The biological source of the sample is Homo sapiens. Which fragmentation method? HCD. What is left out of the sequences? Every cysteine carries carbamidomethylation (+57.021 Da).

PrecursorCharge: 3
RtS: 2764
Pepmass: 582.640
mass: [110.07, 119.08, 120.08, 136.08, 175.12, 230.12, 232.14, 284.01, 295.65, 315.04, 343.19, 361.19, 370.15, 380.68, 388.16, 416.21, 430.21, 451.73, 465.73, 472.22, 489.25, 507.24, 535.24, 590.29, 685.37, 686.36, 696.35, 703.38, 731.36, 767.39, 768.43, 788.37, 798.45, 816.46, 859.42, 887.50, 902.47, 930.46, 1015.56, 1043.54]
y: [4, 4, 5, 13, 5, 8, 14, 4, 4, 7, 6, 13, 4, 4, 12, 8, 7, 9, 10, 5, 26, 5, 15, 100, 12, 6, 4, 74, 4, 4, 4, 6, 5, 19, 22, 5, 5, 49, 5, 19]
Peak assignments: 110.07 [H immonium], 120.08 [F immonium], 136.08 [Y immonium], 175.12 [y1], 230.12 [internal TQ], 232.14 [y2], 295.65 [y5(2+)], 343.19 [y6-H2O(2+)], 361.19 [y3], 370.15 [b3-H2O], 388.16 [b3], 430.21 [b8(2+)], 465.73 [b9(2+)], 472.22 [y4-NH3], 489.25 [y4], 507.24 [a4], 535.24 [b4], 590.29 [y5], 685.37 [y6-H2O], 703.38 [y6], 731.36 [b6], 788.37 [b7], 798.45 [y7-H2O], 816.46 [y7], 859.42 [b8], 887.50 [y8], 930.46 [b9], 1015.56 [y10], 1043.54 [b10]
Proposed peptide: YSHFPVGAALLTQEGR - 99%
Elemental formula: C79H120N22O23
Calculated monoisotopic mass: 1744.8897 Da
Explained intensity: 89%
Cleavages seen: 12 of 15
Species: Homo sapiens
Observed mass: 1744.898 Da